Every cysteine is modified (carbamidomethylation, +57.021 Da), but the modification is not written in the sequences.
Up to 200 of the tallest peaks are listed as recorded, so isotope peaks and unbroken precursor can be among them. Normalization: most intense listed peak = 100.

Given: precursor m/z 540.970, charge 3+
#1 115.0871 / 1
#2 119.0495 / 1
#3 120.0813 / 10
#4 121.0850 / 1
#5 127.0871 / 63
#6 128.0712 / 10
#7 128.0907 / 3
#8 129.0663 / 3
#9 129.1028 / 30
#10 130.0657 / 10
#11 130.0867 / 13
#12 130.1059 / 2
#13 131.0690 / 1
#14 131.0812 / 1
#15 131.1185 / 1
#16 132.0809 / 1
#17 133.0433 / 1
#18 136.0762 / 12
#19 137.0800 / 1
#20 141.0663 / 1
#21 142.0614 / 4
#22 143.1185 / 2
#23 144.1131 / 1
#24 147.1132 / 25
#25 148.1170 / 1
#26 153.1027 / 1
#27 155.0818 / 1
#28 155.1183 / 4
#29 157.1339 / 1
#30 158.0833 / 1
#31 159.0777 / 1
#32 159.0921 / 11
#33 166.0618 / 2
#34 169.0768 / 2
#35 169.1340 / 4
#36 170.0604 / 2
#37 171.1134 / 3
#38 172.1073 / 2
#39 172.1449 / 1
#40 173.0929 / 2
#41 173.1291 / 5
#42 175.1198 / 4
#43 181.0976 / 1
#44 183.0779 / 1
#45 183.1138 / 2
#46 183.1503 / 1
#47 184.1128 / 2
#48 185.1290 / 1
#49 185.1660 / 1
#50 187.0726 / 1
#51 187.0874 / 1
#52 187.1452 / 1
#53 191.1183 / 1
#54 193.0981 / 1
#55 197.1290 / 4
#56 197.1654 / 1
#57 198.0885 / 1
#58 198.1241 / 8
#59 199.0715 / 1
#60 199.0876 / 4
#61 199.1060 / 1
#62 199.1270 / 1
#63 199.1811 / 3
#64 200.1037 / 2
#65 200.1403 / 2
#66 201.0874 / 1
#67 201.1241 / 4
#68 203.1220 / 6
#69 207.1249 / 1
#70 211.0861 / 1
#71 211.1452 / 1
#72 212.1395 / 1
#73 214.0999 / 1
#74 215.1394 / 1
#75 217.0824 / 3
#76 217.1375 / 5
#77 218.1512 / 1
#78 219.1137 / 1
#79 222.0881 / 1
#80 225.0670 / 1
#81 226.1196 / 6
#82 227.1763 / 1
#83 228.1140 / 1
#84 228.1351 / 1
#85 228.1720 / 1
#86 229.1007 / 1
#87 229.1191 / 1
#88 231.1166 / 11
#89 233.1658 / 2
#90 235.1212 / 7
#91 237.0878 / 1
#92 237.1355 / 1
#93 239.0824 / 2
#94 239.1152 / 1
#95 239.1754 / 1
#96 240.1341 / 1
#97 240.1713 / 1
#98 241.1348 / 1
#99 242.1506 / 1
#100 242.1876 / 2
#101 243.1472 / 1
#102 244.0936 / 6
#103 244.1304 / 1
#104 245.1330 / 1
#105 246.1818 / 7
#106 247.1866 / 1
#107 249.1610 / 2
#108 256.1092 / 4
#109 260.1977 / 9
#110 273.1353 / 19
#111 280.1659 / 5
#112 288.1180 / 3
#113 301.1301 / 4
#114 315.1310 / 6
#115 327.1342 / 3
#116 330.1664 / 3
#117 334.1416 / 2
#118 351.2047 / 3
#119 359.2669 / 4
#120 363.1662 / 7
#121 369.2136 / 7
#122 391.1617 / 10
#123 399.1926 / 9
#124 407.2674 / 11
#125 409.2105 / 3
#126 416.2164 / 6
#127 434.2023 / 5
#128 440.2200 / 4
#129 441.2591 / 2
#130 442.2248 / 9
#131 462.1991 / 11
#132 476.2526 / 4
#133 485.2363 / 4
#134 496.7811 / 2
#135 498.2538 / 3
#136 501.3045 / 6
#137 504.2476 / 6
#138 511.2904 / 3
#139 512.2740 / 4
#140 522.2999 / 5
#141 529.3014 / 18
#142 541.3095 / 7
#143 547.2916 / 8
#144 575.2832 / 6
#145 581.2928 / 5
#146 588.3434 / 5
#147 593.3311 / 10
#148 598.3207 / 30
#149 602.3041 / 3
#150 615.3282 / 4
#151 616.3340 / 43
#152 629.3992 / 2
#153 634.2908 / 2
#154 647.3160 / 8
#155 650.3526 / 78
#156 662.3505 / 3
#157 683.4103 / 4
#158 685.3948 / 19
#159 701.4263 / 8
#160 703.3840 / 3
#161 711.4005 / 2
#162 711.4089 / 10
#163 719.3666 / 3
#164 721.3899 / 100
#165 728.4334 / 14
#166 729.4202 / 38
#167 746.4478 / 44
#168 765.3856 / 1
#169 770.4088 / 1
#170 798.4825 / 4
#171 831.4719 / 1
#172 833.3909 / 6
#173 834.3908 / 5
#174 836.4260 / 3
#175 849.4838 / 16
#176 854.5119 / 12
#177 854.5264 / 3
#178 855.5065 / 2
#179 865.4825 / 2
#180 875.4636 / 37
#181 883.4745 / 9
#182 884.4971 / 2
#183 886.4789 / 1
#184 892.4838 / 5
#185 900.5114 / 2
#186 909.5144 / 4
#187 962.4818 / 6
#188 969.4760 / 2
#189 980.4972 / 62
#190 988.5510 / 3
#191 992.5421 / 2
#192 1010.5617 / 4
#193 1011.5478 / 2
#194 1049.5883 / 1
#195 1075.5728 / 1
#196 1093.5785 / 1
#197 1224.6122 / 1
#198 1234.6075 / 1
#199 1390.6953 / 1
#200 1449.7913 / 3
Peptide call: no reliable match
Precursor neutral mass: 1619.888 Da

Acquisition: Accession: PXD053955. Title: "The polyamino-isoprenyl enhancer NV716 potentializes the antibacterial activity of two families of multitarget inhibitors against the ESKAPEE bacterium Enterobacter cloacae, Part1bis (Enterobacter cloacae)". Organism(s): Enterobacter cloacae. The sample: strain: ATCC 23355; material: cell lysate; extract: streptavidin enrichment of click-labelled proteins. Cleavage enzyme: trypsin. The mass spectrometer was Q Exactive Plus. Charge deconvolution was applied to those fragments whose charge was readable.